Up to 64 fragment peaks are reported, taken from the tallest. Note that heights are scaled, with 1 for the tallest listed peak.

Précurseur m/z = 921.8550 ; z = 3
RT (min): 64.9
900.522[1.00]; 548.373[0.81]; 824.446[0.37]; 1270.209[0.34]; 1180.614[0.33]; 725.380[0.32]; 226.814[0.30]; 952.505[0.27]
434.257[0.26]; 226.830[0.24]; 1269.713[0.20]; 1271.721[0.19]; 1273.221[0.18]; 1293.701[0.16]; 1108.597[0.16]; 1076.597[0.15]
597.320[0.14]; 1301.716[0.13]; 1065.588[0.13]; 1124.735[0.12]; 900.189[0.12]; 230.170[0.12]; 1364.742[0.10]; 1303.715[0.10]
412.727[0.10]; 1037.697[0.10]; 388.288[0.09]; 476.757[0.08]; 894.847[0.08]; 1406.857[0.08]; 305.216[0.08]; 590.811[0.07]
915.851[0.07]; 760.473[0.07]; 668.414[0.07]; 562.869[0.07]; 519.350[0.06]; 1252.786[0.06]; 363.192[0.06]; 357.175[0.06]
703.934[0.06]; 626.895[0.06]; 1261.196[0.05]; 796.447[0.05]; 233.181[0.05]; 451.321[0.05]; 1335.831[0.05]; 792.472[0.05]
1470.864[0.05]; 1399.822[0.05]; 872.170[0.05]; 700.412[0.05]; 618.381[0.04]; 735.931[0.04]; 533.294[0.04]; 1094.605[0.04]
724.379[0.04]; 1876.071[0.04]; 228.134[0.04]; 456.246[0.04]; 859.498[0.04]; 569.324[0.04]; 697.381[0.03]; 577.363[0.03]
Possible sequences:
* [TMTpro]-EYQVQLDIAM[Oxidation]QSGK[TMTpro]PK[TMTpro], 99%
Elemental formula: C104[13C]21H206N24[15N]6O36S
Theoretical neutral mass: 2762.5458 Da
Error: -1.0 ppm
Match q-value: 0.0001
Neutral mass: 2762.543 Da
What each peak is: {"228.134": "int(QV)", "305.216": "tag ion", "357.175": "int(QLD)", "434.257": "b1", "451.321": "y1", "456.246": "int(VQLD)", "519.350": "y4++", "548.373": "y2", "562.869": "y5++", "569.324": "a2", "577.363": "int(SGK[TMTpro])", "597.320": "b2", "618.381": "y6-NH3++", "626.895": "y6++", "668.414": "y7-CH4SO++", "697.381": "a3", "700.412": "y7++", "703.934": "y8-CH4SO++", "725.380": "b3", "735.931": "y8++", "760.473": "y9-CH4SO++", "792.472": "y9++", "796.447": "a4", "824.446": "b4", "900.522": "precursor-CH4SO+++", "915.851": "precursor-H2O+++", "952.505": "b5", "1037.697": "y4", "1065.588": "b6", "1108.597": "b14++", "1124.735": "y5", "1180.614": "b7", "1252.786": "y6", "1293.701": "b8", "1335.831": "y7-CH4SO", "1364.742": "b9", "1399.822": "y7", "1406.857": "y8-CH4SO", "1470.864": "y8"}

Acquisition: The digesting enzyme was trypsin. Tandem mass spectra were obtained on Orbitrap Fusion Lumos.